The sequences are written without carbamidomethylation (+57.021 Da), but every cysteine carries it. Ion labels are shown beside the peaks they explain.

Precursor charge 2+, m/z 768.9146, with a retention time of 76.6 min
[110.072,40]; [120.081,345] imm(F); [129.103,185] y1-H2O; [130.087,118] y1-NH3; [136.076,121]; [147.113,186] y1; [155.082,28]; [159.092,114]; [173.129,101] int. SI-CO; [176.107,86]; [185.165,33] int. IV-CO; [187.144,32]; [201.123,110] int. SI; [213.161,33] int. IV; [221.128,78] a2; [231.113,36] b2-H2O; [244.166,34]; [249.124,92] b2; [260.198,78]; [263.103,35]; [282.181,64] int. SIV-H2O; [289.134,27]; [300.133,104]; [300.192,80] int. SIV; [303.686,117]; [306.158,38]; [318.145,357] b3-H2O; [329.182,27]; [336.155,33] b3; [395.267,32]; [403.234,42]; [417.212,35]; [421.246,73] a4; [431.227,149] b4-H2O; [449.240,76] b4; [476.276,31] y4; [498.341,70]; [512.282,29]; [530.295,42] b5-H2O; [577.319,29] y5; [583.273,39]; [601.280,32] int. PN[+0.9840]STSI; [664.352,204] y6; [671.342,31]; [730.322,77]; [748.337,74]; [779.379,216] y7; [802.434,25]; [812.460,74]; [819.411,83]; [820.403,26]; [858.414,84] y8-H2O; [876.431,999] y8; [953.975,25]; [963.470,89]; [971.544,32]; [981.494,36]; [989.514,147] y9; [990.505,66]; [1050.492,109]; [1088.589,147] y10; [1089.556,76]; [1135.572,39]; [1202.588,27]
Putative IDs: {"FTSIVLPN[+0.9840]STSIEK": "98%"}
Modified residues: deamidation on N8; Cleavages seen: 10 of 13; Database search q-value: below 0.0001; From protein: ATP-dependent zinc metalloprotease FtsH (ftsH, A0AAX1K1F0); Organism: Streptococcus mutans; Order not shown by the fragments: F1-T2, S11-E13

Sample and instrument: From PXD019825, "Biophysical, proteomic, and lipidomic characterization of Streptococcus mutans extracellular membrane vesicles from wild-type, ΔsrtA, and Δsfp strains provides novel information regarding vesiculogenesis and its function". Sample organism: Streptococcus mutans serotype C. Recorded for this sample: material: cytoplasmic membrane; medium: Terleckyj defined medium; genotype: wild type. Enzyme used for proteolysis: trypsin. The mass spectrometer was Q Exactive HF.